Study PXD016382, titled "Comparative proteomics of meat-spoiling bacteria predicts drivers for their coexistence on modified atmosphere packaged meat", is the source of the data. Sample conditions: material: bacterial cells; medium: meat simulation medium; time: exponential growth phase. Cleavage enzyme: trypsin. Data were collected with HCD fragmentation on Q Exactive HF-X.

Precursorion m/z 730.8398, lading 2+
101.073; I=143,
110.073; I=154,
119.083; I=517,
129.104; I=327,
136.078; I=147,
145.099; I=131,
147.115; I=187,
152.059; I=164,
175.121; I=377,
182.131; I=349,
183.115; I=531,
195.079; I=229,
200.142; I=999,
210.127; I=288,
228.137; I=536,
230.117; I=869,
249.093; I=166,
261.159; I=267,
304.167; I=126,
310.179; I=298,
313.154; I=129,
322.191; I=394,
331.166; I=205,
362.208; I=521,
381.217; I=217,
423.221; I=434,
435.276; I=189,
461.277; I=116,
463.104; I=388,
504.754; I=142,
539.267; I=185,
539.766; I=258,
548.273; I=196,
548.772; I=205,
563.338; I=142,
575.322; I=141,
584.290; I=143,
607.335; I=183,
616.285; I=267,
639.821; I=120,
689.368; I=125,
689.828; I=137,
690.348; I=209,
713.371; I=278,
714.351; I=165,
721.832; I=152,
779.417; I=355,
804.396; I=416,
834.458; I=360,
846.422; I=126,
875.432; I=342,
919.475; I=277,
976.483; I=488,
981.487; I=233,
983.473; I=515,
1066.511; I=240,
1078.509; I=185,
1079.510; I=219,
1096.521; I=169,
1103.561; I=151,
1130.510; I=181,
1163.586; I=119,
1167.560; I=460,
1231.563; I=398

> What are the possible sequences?
TQTM(+15.99)GM(+15.99)SEQIFR
Conf.: 99%

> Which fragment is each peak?
175.121 y1 | 322.191 y2 | 435.276 y3 | 563.338 y4 | 779.417 y6 | 983.473 y8 | 1130.510 y9 | 1231.563 y10 | 616.285 y10^2+ | 230.117 b2 | 331.166 b3 | 919.475 y8-64 | 1066.511 y9-64 | 1167.560 y10-64 | 313.154 b3-18 | 721.832 prec-18^2+ | 101.073 imm. Q

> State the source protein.
Transcription termination/antitermination protein NusG (nusG, A0AB35G191, Leuconostoc gelidum), residues 48 to 59 (shared; other genes: 1).